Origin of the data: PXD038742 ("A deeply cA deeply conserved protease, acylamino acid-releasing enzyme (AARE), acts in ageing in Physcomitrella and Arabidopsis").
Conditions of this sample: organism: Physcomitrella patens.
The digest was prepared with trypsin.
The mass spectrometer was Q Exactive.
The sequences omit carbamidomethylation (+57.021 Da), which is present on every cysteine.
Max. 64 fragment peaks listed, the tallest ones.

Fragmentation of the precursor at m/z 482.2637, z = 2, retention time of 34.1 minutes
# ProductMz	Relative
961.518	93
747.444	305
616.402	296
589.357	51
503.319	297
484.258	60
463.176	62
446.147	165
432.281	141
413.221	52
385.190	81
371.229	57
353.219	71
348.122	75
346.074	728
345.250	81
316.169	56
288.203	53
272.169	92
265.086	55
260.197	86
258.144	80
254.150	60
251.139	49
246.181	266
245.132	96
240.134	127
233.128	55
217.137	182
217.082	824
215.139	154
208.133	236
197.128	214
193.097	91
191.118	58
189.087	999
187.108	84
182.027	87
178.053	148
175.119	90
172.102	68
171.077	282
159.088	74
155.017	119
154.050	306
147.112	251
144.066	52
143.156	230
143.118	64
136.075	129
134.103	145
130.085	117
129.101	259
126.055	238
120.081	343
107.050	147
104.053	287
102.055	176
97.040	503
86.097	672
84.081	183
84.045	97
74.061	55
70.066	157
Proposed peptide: SEMLASVVK
Certainty: almost certain
Other contenders: nothing close
PTMs: none | Calculated monoisotopic mass: 962.5107 Da | Matched intensity: 53% | Backbone bonds with an ion: 7 of 8 | From protein: Agenet domain-containing protein (LOC112273075, A0A7I4BYR5) | Protein positions: 528-536
Annotation: imm. E-H2O at 84.05 | imm. K-NH3 at 84.08 | imm. L/I at 86.10 | imm. E at 102.06 | imm. M at 104.05 | y1-H2O at 129.10 | y1-NH3 at 130.09 | y1 at 147.11 | int SV at 187.11 | a2 at 189.09 | y4-NH3 2+ at 208.13 | b2 at 217.08 | int ML-CO at 217.14 | int ASV-H2O at 240.13 | int ML at 245.13 | y2 at 246.18 | int ASV at 258.14 | int MLA at 316.17 | y3 at 345.25 | b3 at 348.12 | int LASV at 371.23 | y4 at 432.28 | y5 at 503.32 | y6 at 616.40 | y7 at 747.44